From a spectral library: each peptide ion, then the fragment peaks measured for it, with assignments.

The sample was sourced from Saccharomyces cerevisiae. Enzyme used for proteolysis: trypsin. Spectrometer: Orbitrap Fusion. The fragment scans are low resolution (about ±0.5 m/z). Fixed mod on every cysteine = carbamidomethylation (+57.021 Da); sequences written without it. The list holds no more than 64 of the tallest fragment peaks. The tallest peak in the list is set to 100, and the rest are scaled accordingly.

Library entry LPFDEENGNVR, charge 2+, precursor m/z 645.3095
(214.2) 3
(239.1) 3
(273.3) 3
(277.0) 4
(288.2) 3
(296.1) 4
(312.1) 8
(313.2) 4
(333.2) 6
(340.2) 6 b3-H2O
(358.2) 19 b3
(359.1) 5 b3 13C
(390.3) 4
(410.2) 4
(411.1) 4
(427.2) 19 y4-H2O
(428.1) 9
(430.7) 4
(445.2) 10 y4
(489.3) 4
(504.2) 8
(505.3) 54
(506.3) 12
(540.3) 41 y9++
(541.3) 22
(553.1) 8
(558.2) 11
(559.4) 6
(591.9) 16
(610.2) 46
(618.4) 36
(624.1) 18
(627.2) 72
(628.1) 70
(636.2) 100 precursor-H2O++
(636.9) 73
(672.6) 11
(704.9) 4
(731.4) 12 b6
(732.4) 47
(733.3) 16
(735.4) 5
(748.4) 6
(785.4) 53
(786.4) 21
(787.6) 5
(788.8) 45
(789.6) 17
(828.6) 5
(845.5) 14 b7
(846.6) 5 b7 13C
(900.2) 3
(913.5) 4
(916.4) 3
(931.5) 11
(932.6) 40 y8
(933.5) 16 y8 13C
(975.5) 6
(984.6) 3
(1015.6) 5
(1016.7) 3
(1142.9) 5
(1143.6) 10
(1144.6) 6
How sure: very likely, 95%

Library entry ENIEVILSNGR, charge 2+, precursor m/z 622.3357
(226.2) 3 b2-H2O
(232.2) 5 y2
(243.1) 4
(244.1) 6 b2
(284.2) 5
(311.2) 7
(329.2) 3
(339.3) 12 b3-H2O
(340.2) 2
(342.3) 2
(346.2) 28 y3
(347.3) 5
(357.2) 8 b3
(403.2) 2
(404.2) 2
(431.3) 14
(433.2) 100 y4
(434.2) 16 y4 13C
(451.3) 4
(468.2) 22 b4-H2O
(469.3) 5
(486.3) 7 b4
(496.3) 3
(528.1) 6
(546.4) 80 y5
(547.3) 18 y5 13C
(567.3) 39 b5-H2O
(568.3) 15
(585.4) 23 b5
(586.9) 13
(604.5) 12
(613.2) 10 precursor-H2O++
(659.5) 78 y6
(660.4) 20 y6 13C
(670.4) 2 a6
(680.5) 42 b6-H2O
(681.4) 16
(682.5) 4
(698.4) 22 b6
(699.4) 7 b6 13C
(741.7) 2
(758.5) 27 y7
(759.5) 12 y7 13C
(786.5) 5
(793.5) 21 b7-H2O
(794.5) 14
(811.6) 29 b7
(812.6) 37
(813.6) 18
(814.6) 2
(880.5) 6 b8-H2O
(881.5) 4
(882.4) 1
(887.6) 27 y8
(888.6) 8 y8 13C
(898.6) 12 b8
(899.6) 4 b8 13C
(941.6) 4
(942.6) 3
(1000.7) 8 y9
(1001.7) 4 y9 13C
(1012.6) 2 b9
(1054.7) 2
(1097.7) 2 y10-NH3
How sure: near certain, 99%